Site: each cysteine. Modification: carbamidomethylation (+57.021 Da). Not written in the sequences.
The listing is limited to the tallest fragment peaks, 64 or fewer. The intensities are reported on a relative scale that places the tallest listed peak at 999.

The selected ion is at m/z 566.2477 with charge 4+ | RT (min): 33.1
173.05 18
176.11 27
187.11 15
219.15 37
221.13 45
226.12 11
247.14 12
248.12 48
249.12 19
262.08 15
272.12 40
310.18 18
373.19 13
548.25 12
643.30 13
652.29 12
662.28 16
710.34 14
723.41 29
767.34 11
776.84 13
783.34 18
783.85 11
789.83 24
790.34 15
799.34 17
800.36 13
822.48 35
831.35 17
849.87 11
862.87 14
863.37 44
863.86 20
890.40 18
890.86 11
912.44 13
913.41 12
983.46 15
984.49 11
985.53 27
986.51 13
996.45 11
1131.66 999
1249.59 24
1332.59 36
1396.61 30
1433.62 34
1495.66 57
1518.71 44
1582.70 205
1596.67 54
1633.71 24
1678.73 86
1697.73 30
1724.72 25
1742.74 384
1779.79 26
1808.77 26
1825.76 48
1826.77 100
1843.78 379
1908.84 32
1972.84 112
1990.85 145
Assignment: GDVFTCSVM(ox)HEALHNHYTQ - 0.99
Modified residues: oxidation on M9 | Elemental formula: C96H140N28O32S2 | Measured neutral mass: 2260.962 Da | Termini: one end was not made by the enzyme | Order not fixed by the main ion series: G1-D2, H10-E11, H16-Y17, T18-Q19
Fragment ions:
173.05 18 b2
176.11 27 ?
187.11 15 int SV
219.15 37 int VF-CO
221.13 45 int FT-CO
226.12 11 ?
247.14 12 int VF
248.12 48 y2
249.12 19 int FT
262.08 15 int TC
272.12 40 b3
310.18 18 ?
373.19 13 ?
548.25 12 y4
643.30 13 ?
652.29 12 ?
662.28 16 y5
710.34 14 ?
723.41 29 ?
767.34 11 ?
776.84 13 ?
783.34 18 y13-NH3++
783.85 11 ?
789.83 24 ?
790.34 15 ?
799.34 17 y6
800.36 13 ?
822.48 35 ?
831.35 17 ?
849.87 11 ?
862.87 14 y14-H2O++
863.37 44 y14-NH3++
863.86 20 ?
890.40 18 ?
890.86 11 ?
912.44 13 y7
913.41 12 y15-H2O++
983.46 15 y8
984.49 11 ?
985.53 27 ?
986.51 13 ?
996.45 11 ?
1131.66 999 ?
1249.59 24 y10
1332.59 36 ?
1396.61 30 y11
1433.62 34 ?
1495.66 57 y12
1518.71 44 y13-CH4SO
1582.70 205 y13
1596.67 54 ?
1633.71 24 ?
1678.73 86 y14-CH4SO
1697.73 30 b15-NH3
1724.72 25 y14-H2O
1742.74 384 y14
1779.79 26 y15-CH4SO
1808.77 26 ?
1825.76 48 y15-H2O
1826.77 100 y15-NH3
1843.78 379 y15
1908.84 32 ?
1972.84 112 y16-H2O
1990.85 145 y16

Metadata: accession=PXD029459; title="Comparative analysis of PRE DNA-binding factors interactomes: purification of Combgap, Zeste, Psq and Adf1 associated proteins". Taxon: Drosophila melanogaster. Sample details: strain: S2 cells; material: nuclear extract; extract: immunoprecipitation eluate. The proteins were cleaved with trypsin. Acquired on Orbitrap Fusion Lumos.